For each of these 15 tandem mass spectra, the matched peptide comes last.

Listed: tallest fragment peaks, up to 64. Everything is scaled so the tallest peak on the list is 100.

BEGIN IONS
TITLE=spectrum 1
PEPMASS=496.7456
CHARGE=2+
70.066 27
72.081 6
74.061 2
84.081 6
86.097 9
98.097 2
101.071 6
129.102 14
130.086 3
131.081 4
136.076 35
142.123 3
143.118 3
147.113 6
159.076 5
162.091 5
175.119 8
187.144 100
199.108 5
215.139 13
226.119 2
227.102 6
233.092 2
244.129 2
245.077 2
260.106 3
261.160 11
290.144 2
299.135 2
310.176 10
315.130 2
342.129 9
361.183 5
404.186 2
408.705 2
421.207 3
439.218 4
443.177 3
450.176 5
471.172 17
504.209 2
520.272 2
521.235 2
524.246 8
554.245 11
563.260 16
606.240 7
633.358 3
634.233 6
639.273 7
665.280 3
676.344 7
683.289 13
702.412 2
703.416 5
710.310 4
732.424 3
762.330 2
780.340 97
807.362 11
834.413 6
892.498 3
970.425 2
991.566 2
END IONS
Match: ASGTILC[Carbamidomethyl]DR (90%)
Molecular formula: C39H69N13O15S
Calculated mass: 991.4757 Da
Intensity explained: 12%
Bond coverage: 6 of 8
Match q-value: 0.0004
Species: Nitrososphaera viennensis
Marked peaks:
- y4, 563.260
- immonium L/I, 86.097
- y1, 175.119
- y5, 676.344
- y7, 834.413
- b2, 159.076
- y3, 450.176
- a2, 131.081
- b4-H2O, 299.135
- immonium T, 74.061
- y2, 290.144
- y7-H2O++, 408.705

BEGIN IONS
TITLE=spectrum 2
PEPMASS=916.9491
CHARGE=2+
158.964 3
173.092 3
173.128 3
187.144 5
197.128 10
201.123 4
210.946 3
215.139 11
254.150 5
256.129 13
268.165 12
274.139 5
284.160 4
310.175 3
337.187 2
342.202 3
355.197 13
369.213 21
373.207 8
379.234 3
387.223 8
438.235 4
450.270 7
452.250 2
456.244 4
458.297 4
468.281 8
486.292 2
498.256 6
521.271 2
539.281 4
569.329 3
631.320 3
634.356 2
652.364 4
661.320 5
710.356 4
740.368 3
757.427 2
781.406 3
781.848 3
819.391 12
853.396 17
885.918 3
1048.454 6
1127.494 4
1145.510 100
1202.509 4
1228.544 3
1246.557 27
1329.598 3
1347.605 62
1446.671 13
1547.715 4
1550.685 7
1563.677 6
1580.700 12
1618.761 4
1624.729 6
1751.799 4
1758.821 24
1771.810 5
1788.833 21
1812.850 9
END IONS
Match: ITATVTTPNDGTYSTYK (99%)
Molecular formula: C80H125N19O30
Calculated mass: 1831.8840 Da
Intensity explained: 65%
Bond coverage: 11 of 16
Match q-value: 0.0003
Species: Nitrososphaera viennensis
Marked peaks:
- y10, 1145.510
- y12, 1347.605
- y11, 1246.557
- b4-H2O, 369.213
- y13, 1446.671
- internal-TAT-H2O, 256.129
- y7, 819.391
- b3-H2O, 268.165
- b2, 215.139
- b2-H2O, 197.128
- b4, 387.223
- b5-H2O, 468.281
- internal-TATV, 373.207
- y4, 498.256
- y9, 1048.454
- y5, 661.320
- a2, 187.144
- internal-TAT, 274.139
- y10-H2O, 1127.494
- a5, 458.297
- y14, 1547.715
- internal-TV, 201.123
- y15, 1618.761
- y11-H2O, 1228.544
- internal-TA, 173.092
- b6-H2O, 569.329
- y12-H2O, 1329.598
- internal-TV-CO, 173.128
- y2, 310.175
- b5, 486.292

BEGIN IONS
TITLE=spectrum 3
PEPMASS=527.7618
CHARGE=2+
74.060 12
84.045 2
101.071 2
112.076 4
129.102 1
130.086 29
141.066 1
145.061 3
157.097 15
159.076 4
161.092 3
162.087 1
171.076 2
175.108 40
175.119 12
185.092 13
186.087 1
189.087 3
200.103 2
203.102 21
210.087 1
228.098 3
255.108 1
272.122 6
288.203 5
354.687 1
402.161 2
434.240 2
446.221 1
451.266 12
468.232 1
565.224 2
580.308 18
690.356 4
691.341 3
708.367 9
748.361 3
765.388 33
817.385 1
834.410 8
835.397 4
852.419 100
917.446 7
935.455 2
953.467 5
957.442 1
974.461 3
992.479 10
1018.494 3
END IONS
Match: TTSGQEYIR (99%)
Molecular formula: C44H71N13O17
Calculated mass: 1053.5091 Da
Intensity explained: 79%
Bond coverage: 8 of 8
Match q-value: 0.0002
Species: Nitrososphaera viennensis
Marked peaks:
- y7, 852.419
- a2, 175.108
- y6, 765.388
- b2, 203.102
- y4, 580.308
- b2-H2O, 185.092
- y3, 451.266
- a1, 74.060
- y1, 175.119
- y5, 708.367
- y7-H2O, 834.410
- b3-H2O, 272.122
- y8, 953.467
- y2, 288.203
- y5-H2O, 690.356
- y7-NH3, 835.397
- internal-TS-CO, 161.092
- internal-TS, 189.087
- internal-SG, 145.061
- y5-NH3, 691.341
- y6-NH3, 748.361
- immonium Q, 101.071
- immonium E-H2O, 84.045
- y8-H2O, 935.455
- internal-SGQE, 402.161
- internal-TS-H2O, 171.076
- y3-NH3, 434.240
- y8-H2O++, 468.232
- y5++, 354.687
- internal-GQ, 186.087

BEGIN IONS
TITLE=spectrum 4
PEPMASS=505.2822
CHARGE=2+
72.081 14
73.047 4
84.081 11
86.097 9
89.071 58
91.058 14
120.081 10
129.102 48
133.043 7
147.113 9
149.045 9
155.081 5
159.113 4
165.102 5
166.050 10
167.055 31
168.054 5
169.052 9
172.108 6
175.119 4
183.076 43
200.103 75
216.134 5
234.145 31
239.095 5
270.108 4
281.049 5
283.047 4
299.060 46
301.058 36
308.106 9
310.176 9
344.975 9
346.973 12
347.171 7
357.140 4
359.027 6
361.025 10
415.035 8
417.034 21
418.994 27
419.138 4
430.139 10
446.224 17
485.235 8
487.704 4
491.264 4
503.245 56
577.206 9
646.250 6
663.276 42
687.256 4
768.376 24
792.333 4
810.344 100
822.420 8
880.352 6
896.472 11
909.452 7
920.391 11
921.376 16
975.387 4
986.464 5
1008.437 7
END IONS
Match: LKSEIEYK (90%)
Molecular formula: C46H76N10O15
Calculated mass: 1008.5492 Da
Intensity explained: 12%
Bond coverage: 4 of 7
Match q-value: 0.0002
Species: Nitrososphaera viennensis
Marked peaks:
- y1-H2O, 129.102
- y6, 768.376
- y7, 896.472
- immonium K-NH3, 84.081
- immonium L/I, 86.097
- y2, 310.176
- y1, 147.113

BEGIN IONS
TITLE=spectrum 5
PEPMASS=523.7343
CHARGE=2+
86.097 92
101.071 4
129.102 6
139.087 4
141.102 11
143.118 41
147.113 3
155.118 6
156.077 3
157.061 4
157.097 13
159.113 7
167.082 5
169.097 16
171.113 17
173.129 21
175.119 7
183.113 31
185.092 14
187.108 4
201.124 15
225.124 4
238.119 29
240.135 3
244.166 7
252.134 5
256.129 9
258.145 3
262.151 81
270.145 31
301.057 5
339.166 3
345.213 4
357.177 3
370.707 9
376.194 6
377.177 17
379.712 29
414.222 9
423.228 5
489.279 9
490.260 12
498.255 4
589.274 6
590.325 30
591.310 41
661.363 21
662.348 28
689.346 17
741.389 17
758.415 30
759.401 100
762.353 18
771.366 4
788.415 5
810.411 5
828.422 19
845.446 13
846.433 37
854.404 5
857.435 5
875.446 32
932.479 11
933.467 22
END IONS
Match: GAM[Oxidation]EQYGFK (90%)
Molecular formula: C46H67N11O15S
Calculated mass: 1045.4539 Da
Intensity explained: 4%
Bond coverage: 2 of 8
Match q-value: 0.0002
Species: Nitrososphaera viennensis
Marked peaks:
- y6-H2O++, 377.177
- y1-H2O, 129.102
- y7-CH4SO, 854.404
- a2, 101.071
- y6, 771.366
- y1, 147.113

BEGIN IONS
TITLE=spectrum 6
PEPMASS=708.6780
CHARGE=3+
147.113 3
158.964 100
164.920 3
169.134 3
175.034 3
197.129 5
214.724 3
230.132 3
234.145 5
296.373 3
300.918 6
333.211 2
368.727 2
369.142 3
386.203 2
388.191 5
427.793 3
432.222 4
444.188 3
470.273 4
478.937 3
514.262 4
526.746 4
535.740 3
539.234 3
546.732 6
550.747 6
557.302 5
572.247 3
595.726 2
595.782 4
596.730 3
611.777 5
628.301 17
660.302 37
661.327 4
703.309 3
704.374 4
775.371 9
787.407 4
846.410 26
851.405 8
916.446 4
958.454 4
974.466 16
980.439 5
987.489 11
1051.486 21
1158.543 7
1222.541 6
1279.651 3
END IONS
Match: KQEQFNAQVAEM[Oxidation]FSHVSK (99%)
Molecular formula: C92H142N26O30S
Calculated mass: 2123.0106 Da
Intensity explained: 39%
Bond coverage: 15 of 17
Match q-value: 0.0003
Species: Nitrososphaera viennensis
Marked peaks:
- b7, 846.410
- y9, 1051.486
- b11-H2O++, 628.301
- b8, 974.466
- y9-CH4SO, 987.489
- b6, 775.371
- y7, 851.405
- y5, 557.302
- b6++, 388.191
- y2, 234.145
- y8, 980.439
- b5, 661.327
- y7-CH4SO, 787.407
- b4, 514.262
- y8-CH4SO, 916.446
- y4, 470.273
- y6, 704.374
- y1, 147.113
- y3, 333.211
- b3, 386.203

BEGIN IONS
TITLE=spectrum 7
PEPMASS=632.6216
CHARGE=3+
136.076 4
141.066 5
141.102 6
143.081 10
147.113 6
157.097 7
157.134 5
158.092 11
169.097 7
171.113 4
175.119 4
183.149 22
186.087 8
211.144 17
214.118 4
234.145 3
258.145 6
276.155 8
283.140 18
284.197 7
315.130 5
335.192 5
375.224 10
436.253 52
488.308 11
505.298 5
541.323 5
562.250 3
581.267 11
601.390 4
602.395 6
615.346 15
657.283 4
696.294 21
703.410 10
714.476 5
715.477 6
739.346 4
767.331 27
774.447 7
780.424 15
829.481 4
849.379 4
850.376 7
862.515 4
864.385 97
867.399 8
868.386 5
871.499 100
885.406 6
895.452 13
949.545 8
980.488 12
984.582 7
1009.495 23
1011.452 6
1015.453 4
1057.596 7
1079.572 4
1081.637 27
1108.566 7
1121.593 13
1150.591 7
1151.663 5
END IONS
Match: GGAGEQTGLNFPADENYR (90%)
Molecular formula: C80H118N24O30
Calculated mass: 1894.8446 Da
Intensity explained: 28%
Bond coverage: 7 of 17
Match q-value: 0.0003
Species: Nitrososphaera viennensis
Marked peaks:
- y7, 864.385
- y6, 767.331
- y5, 696.294
- a3, 158.092
- y4, 581.267
- b3, 186.087
- b10-H2O, 867.399
- y8, 1011.452
- b10, 885.406
- internal-GEQ, 315.130
- b10-NH3, 868.386
- y1, 175.119
- b11-NH3, 1015.453
- immonium Y, 136.076

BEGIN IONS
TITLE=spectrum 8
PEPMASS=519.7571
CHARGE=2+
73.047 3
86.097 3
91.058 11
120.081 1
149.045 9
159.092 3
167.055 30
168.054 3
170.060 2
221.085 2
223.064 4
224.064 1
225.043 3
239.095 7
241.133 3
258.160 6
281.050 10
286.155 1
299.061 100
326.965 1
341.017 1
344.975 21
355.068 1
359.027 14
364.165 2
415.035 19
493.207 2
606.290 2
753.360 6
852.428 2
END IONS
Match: WVFIEGC[Carbamidomethyl]K (90%)
Molecular formula: C49H71N11O12S
Calculated mass: 1037.5004 Da
Intensity explained: 10%
Bond coverage: 5 of 7
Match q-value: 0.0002
Marked peaks:
- y6, 753.360
- a2, 258.160
- immonium L/I, 86.097
- immonium W, 159.092
- y3, 364.165
- y4, 493.207
- y7, 852.428
- y5, 606.290
- b2, 286.155
- immonium F, 120.081

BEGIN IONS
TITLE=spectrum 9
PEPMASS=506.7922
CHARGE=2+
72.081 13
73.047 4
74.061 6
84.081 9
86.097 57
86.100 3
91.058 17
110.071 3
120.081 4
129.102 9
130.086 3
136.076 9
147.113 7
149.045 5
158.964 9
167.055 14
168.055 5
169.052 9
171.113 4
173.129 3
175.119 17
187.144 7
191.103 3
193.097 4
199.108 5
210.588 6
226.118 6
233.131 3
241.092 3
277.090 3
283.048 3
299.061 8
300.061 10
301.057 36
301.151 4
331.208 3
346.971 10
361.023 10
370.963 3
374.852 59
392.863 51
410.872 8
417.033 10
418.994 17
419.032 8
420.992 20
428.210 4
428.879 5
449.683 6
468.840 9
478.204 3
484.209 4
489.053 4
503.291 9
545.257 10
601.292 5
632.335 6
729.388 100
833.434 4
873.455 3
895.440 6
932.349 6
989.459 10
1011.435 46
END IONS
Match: LGIPEAERK (98%)
Molecular formula: C44H77N13O14
Calculated mass: 1011.5713 Da
Intensity explained: 27%
Bond coverage: 5 of 8
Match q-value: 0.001
Species: Nitrososphaera viennensis
Marked peaks:
- y6, 729.388
- immonium L/I, 86.097
- y1-H2O, 129.102
- immonium K-NH3, 84.081
- y4, 503.291
- y1, 147.113
- y5, 632.335
- b2, 171.113
- y1-NH3, 130.086

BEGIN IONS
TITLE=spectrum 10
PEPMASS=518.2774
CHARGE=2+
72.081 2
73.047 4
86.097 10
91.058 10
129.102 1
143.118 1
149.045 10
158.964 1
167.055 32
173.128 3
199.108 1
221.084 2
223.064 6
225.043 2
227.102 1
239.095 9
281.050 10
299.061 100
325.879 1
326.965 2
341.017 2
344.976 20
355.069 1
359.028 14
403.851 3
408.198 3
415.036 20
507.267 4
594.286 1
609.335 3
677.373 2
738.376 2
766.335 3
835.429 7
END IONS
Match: TVPEFTVSR (90%)
Molecular formula: C46H74N12O15
Calculated mass: 1034.5397 Da
Intensity explained: 6%
Bond coverage: 3 of 8
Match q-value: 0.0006
Species: Nitrososphaera viennensis
Marked peaks:
- y7, 835.429
- y5, 609.335
- a2, 173.128
- immonium V, 72.081
- y6, 738.376

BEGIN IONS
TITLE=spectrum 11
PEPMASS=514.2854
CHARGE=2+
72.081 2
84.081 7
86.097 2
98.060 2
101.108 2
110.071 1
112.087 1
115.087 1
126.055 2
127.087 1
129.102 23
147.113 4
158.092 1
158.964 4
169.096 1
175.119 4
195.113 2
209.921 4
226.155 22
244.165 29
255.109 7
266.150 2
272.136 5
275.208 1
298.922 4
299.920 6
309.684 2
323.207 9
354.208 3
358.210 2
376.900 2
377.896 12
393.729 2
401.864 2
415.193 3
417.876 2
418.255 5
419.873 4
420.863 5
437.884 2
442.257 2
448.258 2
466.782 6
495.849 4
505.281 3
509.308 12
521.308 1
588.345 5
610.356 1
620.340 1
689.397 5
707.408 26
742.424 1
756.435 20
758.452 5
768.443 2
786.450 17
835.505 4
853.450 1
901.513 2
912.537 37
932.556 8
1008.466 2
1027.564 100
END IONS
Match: DRPAGVAVSR (90%)
Molecular formula: C42H74N16O14
Calculated mass: 1026.5570 Da
Intensity explained: 41%
Bond coverage: 4 of 9
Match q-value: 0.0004
Species: Nitrososphaera viennensis
Marked peaks:
- p, 1027.564
- y9, 912.537
- y8, 756.435
- b2-NH3, 255.109
- y6, 588.345
- b2, 272.136
- y1, 175.119
- p-H2O++, 505.281
- immonium V, 72.081
- y9-NH3++, 448.258
- b9, 853.450
- immonium R-NH3, 112.087
- y1-NH3, 158.092

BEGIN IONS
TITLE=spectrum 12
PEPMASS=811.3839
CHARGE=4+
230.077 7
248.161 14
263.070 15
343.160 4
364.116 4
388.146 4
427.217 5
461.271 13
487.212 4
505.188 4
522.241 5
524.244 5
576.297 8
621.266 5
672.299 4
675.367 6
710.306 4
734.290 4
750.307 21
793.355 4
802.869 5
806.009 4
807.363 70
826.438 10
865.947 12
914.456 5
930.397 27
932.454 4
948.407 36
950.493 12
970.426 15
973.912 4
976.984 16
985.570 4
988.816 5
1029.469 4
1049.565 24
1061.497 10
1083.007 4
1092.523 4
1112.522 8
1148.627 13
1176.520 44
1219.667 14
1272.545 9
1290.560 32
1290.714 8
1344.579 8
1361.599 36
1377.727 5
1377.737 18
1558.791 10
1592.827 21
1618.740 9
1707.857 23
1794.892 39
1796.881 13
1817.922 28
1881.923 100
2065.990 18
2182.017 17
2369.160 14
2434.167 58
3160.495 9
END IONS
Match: M[Oxidation]DTTREPTLDNASSDSQSAAVVM[Oxidation]KVDNVTK (99%)
Molecular formula: C130H220N38O54S2
Calculated mass: 3241.5079 Da
Intensity explained: 69%
Bond coverage: 22 of 29
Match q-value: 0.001
Species: Nitrososphaera viennensis
Marked peaks:
- y18, 1881.923
- b10, 1176.520
- y17, 1794.892
- b8, 948.407
- b12, 1361.599
- b11, 1290.560
- y18-CH4SO, 1817.922
- b8-H2O, 930.397
- y9, 1049.565
- y16, 1707.857
- b6, 750.307
- y15, 1592.827
- y13, 1377.737
- y21, 2182.017
- y19++, 976.984
- b2, 263.070
- y11, 1219.667
- y2, 248.161
- y4, 461.271
- y10, 1148.627
- y8, 950.493
- b9, 1061.497
- b11-H2O, 1272.545
- b12-NH3, 1344.579
- b10-CH4SO, 1112.522
- y12, 1290.714
- y5, 576.297
- internal-DN, 230.077
- y6, 675.367
- b5, 621.266
- internal-PTLD, 427.217
- b9-H2O++, 522.241
- y9-CH4SO, 985.570
- b12-H2O++, 672.299
- y18-H2O++, 932.454
- y21-NH3++, 1083.007
- b3, 364.116
- internal-LDN, 343.160
- internal-DNAS, 388.146

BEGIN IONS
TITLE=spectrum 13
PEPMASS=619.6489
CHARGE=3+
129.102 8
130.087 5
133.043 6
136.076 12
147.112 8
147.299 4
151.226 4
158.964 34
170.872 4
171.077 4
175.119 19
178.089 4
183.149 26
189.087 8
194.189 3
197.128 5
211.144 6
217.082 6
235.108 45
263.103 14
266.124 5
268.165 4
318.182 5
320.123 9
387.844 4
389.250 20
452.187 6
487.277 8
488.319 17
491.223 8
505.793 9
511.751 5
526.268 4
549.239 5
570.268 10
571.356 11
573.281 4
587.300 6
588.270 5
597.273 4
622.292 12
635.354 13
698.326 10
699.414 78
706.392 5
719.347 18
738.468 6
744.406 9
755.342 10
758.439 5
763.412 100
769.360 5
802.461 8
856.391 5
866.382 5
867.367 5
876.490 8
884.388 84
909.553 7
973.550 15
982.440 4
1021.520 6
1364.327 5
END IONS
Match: DFGIHQGEPIGAM[Oxidation]VTLR (99%)
Molecular formula: C81H129N23O25S
Calculated mass: 1855.9251 Da
Intensity explained: 70%
Bond coverage: 13 of 16
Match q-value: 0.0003
Species: Nitrososphaera viennensis
Marked peaks:
- y7, 763.412
- b8, 884.388
- y7-CH4SO, 699.414
- a2, 235.108
- internal-PI-CO, 183.149
- y3, 389.250
- y1, 175.119
- y4, 488.319
- y9, 973.550
- b2, 263.103
- y5, 635.354
- y5-CH4SO, 571.356
- b7, 755.342
- b6, 698.326
- b5, 570.268
- b3, 320.123
- y9++, 487.277
- y8, 876.490
- b9++, 491.223
- y9-CH4SO, 909.553
- internal-HQGE, 452.187
- internal-PI, 211.144
- b8-NH3, 867.367
- y5++, 318.182
- a8, 856.391
- b8-H2O, 866.382
- y6, 706.392
- internal-HQ, 266.124
- internal-PIG, 268.165

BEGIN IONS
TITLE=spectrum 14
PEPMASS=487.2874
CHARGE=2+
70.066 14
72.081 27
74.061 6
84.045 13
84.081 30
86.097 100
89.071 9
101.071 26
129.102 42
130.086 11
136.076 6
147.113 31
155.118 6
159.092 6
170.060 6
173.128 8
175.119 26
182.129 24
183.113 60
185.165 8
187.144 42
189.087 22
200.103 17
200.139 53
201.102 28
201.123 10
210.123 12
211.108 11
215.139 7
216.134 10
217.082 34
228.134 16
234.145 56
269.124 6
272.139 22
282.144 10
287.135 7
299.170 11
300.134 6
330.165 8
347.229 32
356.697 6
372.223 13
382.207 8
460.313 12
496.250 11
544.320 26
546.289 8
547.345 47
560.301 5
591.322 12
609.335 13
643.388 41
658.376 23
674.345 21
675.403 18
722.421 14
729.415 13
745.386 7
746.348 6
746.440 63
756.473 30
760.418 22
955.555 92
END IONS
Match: QVAQSILSK (99%)
Molecular formula: C42H76N12O14
Calculated mass: 972.5604 Da
Intensity explained: 59%
Bond coverage: 7 of 8
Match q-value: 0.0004
Species: Nitrososphaera viennensis
Marked peaks:
- immonium L/I, 86.097
- y7, 746.440
- internal-SI-H2O, 183.113
- y2, 234.145
- a2, 200.139
- y5, 547.345
- y1-H2O, 129.102
- y3, 347.229
- y1, 147.113
- immonium K-NH3, 84.081
- immonium V, 72.081
- a1, 101.071
- y6-NH3, 658.376
- y6, 675.403
- internal-AQ, 200.103
- b2, 228.134
- b7-H2O, 722.421
- y7-NH3, 729.415
- immonium Q-NH3, 84.045
- b6-H2O, 609.335
- y4, 460.313
- b2-H2O, 210.123
- y1-NH3, 130.086
- b2-NH3, 211.108
- b5-H2O, 496.250
- b3, 299.170
- internal-SI, 201.123
- y2-H2O, 216.134
- b3-NH3, 282.144
- internal-SI-CO, 173.128
- internal-AQS, 287.135
- internal-AQS-H2O, 269.124

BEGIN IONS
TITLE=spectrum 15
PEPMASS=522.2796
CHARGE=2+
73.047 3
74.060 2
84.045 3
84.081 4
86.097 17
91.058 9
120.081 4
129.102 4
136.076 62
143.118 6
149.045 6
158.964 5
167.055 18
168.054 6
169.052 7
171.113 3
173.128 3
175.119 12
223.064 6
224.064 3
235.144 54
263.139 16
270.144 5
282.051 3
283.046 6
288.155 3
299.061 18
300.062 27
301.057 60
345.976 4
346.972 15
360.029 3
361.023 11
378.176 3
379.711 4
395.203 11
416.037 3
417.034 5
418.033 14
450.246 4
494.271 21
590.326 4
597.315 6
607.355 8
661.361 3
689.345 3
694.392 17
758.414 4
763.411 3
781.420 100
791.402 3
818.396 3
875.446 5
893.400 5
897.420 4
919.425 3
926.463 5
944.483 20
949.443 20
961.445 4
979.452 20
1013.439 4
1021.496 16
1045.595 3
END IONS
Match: VYSSIVGYR (99%)
Molecular formula: C48H74N12O14
Calculated mass: 1042.5447 Da
Intensity explained: 48%
Bond coverage: 7 of 8
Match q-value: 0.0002
Species: Nitrososphaera viennensis
Marked peaks:
- y7, 781.420
- immonium Y, 136.076
- a2, 235.144
- y4, 494.271
- y8, 944.483
- y6, 694.392
- immonium L/I, 86.097
- b2, 263.139
- y1, 175.119
- y3, 395.203
- y5, 607.355
- internal-SSI-H2O, 270.144
- y5-NH3, 590.326
- y7-H2O, 763.411
- y3-NH3, 378.176
- internal-SSI, 288.155

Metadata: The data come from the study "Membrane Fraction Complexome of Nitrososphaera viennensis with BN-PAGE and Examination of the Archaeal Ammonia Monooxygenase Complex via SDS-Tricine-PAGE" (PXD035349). The sample originates from Nitrososphaera viennensis EN76. Peptides were generated by digestion with trypsin. Spectra from Q Exactive HF. Charge deconvolution was applied to those fragments whose charge was readable.